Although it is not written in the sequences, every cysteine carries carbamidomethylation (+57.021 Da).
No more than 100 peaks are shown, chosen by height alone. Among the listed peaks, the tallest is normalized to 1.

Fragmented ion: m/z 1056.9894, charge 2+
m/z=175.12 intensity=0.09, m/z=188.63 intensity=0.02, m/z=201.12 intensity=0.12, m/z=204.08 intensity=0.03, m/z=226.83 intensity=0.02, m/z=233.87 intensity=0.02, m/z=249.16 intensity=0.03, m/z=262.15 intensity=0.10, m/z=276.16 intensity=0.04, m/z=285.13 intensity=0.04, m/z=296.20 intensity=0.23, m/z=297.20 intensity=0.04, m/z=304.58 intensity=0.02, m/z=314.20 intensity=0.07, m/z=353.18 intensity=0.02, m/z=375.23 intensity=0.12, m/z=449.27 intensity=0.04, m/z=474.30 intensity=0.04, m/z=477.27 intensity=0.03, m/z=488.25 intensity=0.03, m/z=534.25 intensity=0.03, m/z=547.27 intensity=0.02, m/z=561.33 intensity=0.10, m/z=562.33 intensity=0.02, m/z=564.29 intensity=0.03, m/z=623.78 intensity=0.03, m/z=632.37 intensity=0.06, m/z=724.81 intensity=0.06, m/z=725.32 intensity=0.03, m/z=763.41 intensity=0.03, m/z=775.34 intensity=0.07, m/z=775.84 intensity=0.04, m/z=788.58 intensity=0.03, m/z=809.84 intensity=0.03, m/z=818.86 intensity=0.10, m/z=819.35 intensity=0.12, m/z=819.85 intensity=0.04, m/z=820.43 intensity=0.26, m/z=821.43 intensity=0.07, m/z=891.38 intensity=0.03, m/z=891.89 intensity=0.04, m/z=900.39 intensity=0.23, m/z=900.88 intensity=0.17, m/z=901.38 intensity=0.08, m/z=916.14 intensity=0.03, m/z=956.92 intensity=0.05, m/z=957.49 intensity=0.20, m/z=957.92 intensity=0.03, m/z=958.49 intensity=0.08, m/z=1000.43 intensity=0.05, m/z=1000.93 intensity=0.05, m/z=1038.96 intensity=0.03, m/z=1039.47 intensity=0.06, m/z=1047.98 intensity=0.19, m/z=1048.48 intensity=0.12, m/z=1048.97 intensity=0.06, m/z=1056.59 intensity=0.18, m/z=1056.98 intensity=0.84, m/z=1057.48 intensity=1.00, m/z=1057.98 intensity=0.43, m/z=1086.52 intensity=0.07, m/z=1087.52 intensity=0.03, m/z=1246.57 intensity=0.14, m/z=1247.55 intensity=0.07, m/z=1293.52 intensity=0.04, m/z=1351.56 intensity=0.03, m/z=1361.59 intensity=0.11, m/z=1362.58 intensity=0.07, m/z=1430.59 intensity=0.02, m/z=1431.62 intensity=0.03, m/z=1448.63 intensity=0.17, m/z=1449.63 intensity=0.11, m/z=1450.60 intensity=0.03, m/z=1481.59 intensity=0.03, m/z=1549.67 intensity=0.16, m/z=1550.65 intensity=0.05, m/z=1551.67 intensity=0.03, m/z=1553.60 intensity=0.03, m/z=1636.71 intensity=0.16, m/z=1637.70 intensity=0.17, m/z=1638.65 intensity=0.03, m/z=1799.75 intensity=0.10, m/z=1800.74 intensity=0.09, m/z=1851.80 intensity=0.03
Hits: {"LSIYSTSDCEHGMASVISR": "secure, 99%"}
Modified residues: only the fixed ones | Molecular formula: C87H141N25O32S2 | Calculated monoisotopic mass: 2111.9616 Da | Mass error: +1.3 ppm | Matched intensity: 89% | Source protein: Gamma-tubulin complex component 2 (TUBGCP2, Q9BSJ2) | Taxon: Homo sapiens | Observed mass: 2111.964 Da
Annotated peaks:
| m/z | ion |
|---|---|
| 175.12 | y_1 |
| 201.12 | b_2 |
| 262.15 | y_2 |
| 296.20 | b_3-H2O |
| 297.20 | b_3-H2O+i |
| 314.20 | b_3 |
| 375.23 | y_3 |
| 449.27 | a_4 |
| 474.30 | y_4 |
| 477.27 | b_4 |
| 561.33 | y_5 |
| 562.33 | y_5+i |
| 564.29 | b_5 |
| 623.78 | y_11(2+) |
| 632.37 | y_6 |
| 724.81 | y_13(2+) |
| 725.32 | y_13(2+)+i |
| 763.41 | y_7 |
| 775.34 | y_14(2+) |
| 775.84 | y_14(2+)+i |
| 809.84 | y_15-H2O(2+) |
| 818.86 | y_15(2+) |
| 819.35 | y_15(2+)+i |
| 819.85 | y_15(2+)+2i |
| 820.43 | y_8 |
| 821.43 | y_8+i |
| 891.38 | y_16-H2O(2+) |
| 891.89 | y_16-NH3(2+) |
| 900.39 | y_16(2+) |
| 900.88 | y_16(2+)+i |
| 901.38 | y_16(2+)+2i |
| 956.92 | y_17(2+) |
| 957.49 | y_9 |
| 958.49 | y_9+i |
| 1000.43 | y_18(2+) |
| 1000.93 | y_18(2+)+i |
| 1047.98 | precursor-H2O(2+) |
| 1048.48 | precursor-H2O(2+)+i |
| 1048.97 | precursor-H2O(2+)+2i |
| 1056.98 | precursor(2+) |
| 1057.48 | precursor(2+)+i |
| 1057.98 | precursor(2+)+2i |
| 1086.52 | y_10 |
| 1087.52 | y_10+i |
| 1246.57 | y_11 |
| 1293.52 | b_11 |
| 1361.59 | y_12 |
| 1362.58 | y_12+i |
| 1430.59 | y_13-H2O |
| 1431.62 | y_13-NH3 |
| 1448.63 | y_13 |
| 1449.63 | y_13+i |
| 1481.59 | b_13 |
| 1549.67 | y_14 |
| 1550.65 | y_14+i |
| 1551.67 | y_14+2i |
| 1636.71 | y_15 |
| 1637.70 | y_15+i |
| 1799.75 | y_16 |
| 1800.74 | y_16+i |
| 1851.80 | b_17 |

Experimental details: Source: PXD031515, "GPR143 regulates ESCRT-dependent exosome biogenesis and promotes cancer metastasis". In terms of species, the sample is from Homo sapiens. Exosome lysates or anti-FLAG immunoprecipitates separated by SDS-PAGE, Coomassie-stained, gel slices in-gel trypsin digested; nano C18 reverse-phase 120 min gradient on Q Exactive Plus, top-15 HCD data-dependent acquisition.